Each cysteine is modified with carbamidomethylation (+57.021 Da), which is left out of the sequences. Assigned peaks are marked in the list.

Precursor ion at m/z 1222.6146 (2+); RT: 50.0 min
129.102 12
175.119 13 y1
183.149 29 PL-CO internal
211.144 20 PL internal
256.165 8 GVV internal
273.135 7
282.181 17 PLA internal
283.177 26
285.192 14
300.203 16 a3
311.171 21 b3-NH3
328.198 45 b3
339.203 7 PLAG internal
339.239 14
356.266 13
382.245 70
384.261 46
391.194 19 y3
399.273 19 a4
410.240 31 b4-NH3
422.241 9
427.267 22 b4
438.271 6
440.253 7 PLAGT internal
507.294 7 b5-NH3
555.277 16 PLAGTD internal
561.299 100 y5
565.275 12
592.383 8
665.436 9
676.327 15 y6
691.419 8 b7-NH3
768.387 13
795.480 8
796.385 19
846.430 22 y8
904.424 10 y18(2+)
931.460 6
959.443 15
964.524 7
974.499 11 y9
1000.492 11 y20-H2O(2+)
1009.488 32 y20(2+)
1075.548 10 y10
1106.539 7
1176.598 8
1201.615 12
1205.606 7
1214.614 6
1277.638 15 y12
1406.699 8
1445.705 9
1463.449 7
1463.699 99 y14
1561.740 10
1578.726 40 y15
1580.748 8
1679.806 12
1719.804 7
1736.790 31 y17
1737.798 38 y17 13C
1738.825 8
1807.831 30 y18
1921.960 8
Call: [Carbamyl]-KGVVPLAGTDGETTTQGLDGLSER [high, 99%]
Elemental formula: C101H170N30O40
Species: Homo sapiens

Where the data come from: The sample was obtained from Homo sapiens. The sample: clinical group: histologically normal; time: adult; material: monocytes; extract: basic reversed-phase peptide fractionation; method: basic reversed-phase fractionation, LTQ Orbitrap Elite; fraction: 06. Fragmentation was carried out by HCD.